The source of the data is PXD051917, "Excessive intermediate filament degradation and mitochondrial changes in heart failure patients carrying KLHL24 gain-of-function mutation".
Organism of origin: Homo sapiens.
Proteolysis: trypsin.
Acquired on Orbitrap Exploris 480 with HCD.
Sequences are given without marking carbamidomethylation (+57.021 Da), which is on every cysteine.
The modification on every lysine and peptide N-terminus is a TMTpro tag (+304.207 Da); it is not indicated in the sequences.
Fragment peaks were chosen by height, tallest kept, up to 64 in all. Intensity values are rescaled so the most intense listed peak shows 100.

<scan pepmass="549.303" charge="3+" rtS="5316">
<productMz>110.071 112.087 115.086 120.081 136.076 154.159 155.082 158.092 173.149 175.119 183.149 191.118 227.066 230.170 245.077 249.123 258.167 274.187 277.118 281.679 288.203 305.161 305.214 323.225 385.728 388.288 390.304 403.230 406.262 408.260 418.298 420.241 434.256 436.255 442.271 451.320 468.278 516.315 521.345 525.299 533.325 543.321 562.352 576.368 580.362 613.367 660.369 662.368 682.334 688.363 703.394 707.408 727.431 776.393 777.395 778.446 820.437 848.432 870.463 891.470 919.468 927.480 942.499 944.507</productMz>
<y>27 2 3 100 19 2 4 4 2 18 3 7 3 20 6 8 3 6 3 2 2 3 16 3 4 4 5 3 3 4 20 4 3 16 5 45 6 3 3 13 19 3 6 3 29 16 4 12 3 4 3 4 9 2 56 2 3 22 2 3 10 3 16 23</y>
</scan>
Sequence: LDEDAAFEK
Confidence: confident
Formula: C61[13C]14H118N12[15N]4O24
Cleavages seen: 8 of 8
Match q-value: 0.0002
Organism: Homo sapiens
Precursor neutral mass: 1644.887 Da
Interpreted peaks: [(120.081, "imm(F)"), (777.395, "b4"), (451.320, "y1"), (580.362, "y2"), (848.432, "b5"), (418.298, "b1"), (533.325, "b2"), (305.214, "intact tag"), (662.368, "b3"), (919.468, "b6"), (727.431, "y3"), (249.123, "internal FE-CO"), (562.352, "y2-H2O"), (245.077, "internal DE"), (390.304, "a1"), (820.437, "a5"), (277.118, "internal FE"), (227.066, "internal DE-H2O"), (891.470, "a6"), (281.679, "y2-H2O(2+)")]